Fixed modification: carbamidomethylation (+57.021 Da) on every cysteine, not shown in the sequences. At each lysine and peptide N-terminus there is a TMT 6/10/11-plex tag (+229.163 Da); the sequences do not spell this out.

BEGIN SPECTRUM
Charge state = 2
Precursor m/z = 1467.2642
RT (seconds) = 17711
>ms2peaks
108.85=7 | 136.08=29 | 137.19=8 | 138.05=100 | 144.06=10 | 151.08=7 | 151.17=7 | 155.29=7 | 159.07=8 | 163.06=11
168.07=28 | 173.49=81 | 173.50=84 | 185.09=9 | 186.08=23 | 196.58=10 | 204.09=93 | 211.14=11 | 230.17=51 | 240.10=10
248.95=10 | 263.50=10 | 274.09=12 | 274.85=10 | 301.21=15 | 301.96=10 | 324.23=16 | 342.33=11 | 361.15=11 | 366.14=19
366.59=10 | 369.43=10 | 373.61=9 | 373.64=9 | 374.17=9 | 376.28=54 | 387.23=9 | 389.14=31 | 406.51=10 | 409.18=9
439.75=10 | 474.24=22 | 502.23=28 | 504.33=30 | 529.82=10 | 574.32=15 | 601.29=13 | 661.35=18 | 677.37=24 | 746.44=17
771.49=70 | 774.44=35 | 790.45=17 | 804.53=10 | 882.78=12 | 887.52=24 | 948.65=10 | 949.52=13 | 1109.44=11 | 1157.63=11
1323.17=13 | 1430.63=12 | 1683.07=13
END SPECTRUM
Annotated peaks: 376.28 y1 +K, 504.33 y2 +Q, 771.49 y5 +PGI, 1157.63 y9, 301.21 b1 +A, 574.32 b3 +LC, 661.35 b4 +S, 774.44 b5 +L, 887.52 b6 +I, 746.44 a5, 361.15 int LCS, 474.24 int LCSL, 230.17 tag ion
Assignment: ALCSLICEEMNILGAEEPGIQK (confidence 90%)
Modifications: only the fixed ones
Monoisotopic mass: 2932.5114 Da
Precursor mass error: +0.8 ppm

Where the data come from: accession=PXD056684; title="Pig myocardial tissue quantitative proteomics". The sample originates from Sus scrofa domesticus. Sample conditions: strain: Large White; material: myocardial tissue. The peptides result from digestion with trypsin. Measured on Orbitrap Fusion (HCD).